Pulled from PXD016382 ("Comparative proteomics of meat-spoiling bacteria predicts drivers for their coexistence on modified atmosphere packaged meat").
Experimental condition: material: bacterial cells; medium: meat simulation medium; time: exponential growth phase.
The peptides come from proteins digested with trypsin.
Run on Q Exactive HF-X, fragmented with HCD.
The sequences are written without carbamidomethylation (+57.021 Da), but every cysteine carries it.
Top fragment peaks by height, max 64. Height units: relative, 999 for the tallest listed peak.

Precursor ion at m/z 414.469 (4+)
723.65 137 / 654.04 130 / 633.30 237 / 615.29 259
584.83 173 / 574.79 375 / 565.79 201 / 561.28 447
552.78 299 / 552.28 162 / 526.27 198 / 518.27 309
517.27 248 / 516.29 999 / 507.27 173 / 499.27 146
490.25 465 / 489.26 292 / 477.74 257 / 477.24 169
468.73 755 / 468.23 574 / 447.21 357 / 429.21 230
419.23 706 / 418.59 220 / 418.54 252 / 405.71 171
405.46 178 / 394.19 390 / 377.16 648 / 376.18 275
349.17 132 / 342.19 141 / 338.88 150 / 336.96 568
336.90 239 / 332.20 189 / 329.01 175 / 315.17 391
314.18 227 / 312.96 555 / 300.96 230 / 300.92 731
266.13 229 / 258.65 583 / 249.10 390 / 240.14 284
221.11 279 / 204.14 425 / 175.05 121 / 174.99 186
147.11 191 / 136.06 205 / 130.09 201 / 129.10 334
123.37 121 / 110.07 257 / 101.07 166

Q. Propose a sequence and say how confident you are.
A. QHQLPPHDVSPSQGK
Probability correct: 0.99

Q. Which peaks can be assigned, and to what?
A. 101.07 a1, 110.07 Imm-H, 129.10 y1-H2O, 130.09 y1-NH3, 147.11 y1, 204.14 y2, 249.10 b2-NH3, 258.65 y5(2+), 266.13 b2, 314.18 y3-H2O, 315.17 y3-NH3, 332.20 y3, 342.19 b6-H2O(2+), 376.18 b3-H2O, 377.16 b3-NH3, 394.19 b3, 419.23 y4, 447.21 int. PPHD, 468.23 b8-H2O(2+), 468.73 y9-H2O(2+), 477.24 b8(2+), 477.74 y9(2+), 489.26 b4-H2O, 490.25 b4-NH3, 507.27 b4, 516.29 y5, 517.27 y10-H2O(2+), 526.27 y10(2+), 561.28 b10-H2O(2+), 565.79 y11-H2O(2+), 574.79 y11(2+)